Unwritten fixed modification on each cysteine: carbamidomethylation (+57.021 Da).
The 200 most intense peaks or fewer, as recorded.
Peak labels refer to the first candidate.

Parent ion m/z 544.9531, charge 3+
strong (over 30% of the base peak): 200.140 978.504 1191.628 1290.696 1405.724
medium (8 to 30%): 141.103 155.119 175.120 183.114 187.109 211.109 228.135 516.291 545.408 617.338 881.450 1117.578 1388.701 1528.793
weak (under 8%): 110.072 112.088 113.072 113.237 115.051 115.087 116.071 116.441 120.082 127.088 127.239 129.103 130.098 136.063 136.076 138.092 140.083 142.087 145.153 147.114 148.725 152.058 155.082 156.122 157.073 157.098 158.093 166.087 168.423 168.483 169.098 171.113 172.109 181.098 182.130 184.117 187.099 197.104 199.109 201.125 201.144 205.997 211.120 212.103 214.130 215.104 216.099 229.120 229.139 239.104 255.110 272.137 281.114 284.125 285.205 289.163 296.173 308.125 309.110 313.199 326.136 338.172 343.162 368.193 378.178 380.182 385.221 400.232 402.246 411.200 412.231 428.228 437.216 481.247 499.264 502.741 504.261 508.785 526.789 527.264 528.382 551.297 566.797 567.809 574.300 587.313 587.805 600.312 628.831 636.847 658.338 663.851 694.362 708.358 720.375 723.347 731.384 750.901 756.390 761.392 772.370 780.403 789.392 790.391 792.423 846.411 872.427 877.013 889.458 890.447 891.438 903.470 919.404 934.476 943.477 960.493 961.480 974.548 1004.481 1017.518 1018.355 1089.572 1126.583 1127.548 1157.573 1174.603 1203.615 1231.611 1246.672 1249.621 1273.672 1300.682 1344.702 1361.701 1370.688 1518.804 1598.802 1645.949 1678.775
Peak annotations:
175.120 → y1 +R
289.163 → y2 +N
402.246 → y3 +L
516.291 → y4 +N
617.338 → y5 +T
780.403 → y6 +Y
881.450 → y7 +T
978.504 → y8 +P
567.809 → y9(2+) +R
1191.628 → y10 +G
1290.696 → y11 +V
1405.724 → y12 +D
1518.804 → y13 +L
228.135 → b2 +NL
343.162 → b3 +D
1231.611 → b11
1344.702 → b12 +L
158.093 → y1-NH3
272.137 → y2-NH3
385.221 → y3-NH3
499.264 → y4-NH3
600.312 → y5-NH3
960.493 → y8-H2O
961.480 → y8-NH3
1174.603 → y10-NH3
587.313 → y10-H2O(2+)
587.805 → y10-NH3(2+)
1273.672 → y11-NH3
636.847 → y11-H2O(2+)
1388.701 → y12-NH3
694.362 → y12-H2O(2+)
750.901 → y13-H2O(2+)
211.109 → b2-NH3
326.136 → b3-NH3
481.247 → b5-H2O
368.193 → b7-NH3(2+)
663.851 → b12-H2O(2+)
200.140 → a2
1203.615 → a11
129.103 → internal VG-CO
157.098 → internal VG
171.113 → internal PT-CO
181.098 → internal PT-H2O
187.109 → internal DV-CO
199.109 → internal PT
201.125 → internal LD-CO
214.130 → internal GR
215.104 → internal DV
216.099 → internal TN
229.120 → internal LD
313.199 → internal VGR
412.231 → internal GRPT
428.228 → internal DVGR
112.088 → Imm-R-NH3
136.076 → Imm-Y
201.144 → a2 13C
229.139 → b2 13C
Hits: {"NLDVGRPTYTNLNR": "99%"}
Modifications: none; Molecular formula: C69H113N23O23; Monoisotopic mass: 1631.8380 Da; Protein's organism: Exaiptasia diaphana; Precursor neutral mass: 1631.837 Da

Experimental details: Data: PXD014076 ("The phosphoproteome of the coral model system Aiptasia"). The origin of the sample is Exaiptasia diaphana. Digested with trypsin. Multiply charged fragments may be listed at their singly charged m/z, since the data were charge-deconvoluted.